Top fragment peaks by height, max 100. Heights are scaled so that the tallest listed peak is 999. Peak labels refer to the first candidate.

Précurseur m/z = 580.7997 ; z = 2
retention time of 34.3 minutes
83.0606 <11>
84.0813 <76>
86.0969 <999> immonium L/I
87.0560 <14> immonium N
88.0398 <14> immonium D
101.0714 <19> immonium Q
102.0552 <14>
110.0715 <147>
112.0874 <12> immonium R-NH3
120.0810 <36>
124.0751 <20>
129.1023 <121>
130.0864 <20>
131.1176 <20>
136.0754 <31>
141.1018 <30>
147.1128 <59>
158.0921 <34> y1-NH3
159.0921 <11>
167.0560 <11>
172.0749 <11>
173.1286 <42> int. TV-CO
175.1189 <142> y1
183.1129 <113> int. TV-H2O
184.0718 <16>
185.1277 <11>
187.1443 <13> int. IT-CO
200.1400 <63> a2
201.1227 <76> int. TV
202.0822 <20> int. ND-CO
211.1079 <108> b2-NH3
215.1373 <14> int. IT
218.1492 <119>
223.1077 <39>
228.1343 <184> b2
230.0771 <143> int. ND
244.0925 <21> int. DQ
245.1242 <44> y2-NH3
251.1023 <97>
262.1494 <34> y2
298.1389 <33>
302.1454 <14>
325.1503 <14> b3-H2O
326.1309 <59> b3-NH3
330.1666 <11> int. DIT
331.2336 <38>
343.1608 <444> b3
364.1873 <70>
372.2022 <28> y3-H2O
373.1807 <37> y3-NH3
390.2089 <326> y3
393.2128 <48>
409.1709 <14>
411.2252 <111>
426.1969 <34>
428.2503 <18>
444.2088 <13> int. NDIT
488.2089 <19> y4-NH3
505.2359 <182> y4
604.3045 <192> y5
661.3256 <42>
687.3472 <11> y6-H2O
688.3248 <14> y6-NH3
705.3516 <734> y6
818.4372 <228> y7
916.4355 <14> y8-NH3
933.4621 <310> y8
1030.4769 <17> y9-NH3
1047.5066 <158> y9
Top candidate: INDITVDQSR, 0.99
Elemental formula: C47H81N15O19; Calculated monoisotopic mass: 1159.5833 Da; Precursor error: +1.3 ppm; Bond coverage: 9 of 9; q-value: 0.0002; Order not fixed by the main ion series: none

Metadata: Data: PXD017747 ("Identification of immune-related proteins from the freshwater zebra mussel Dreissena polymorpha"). In terms of species, the sample is from Dreissena polymorpha. The protease here was trypsin. Spectra were acquired on Q Exactive HF.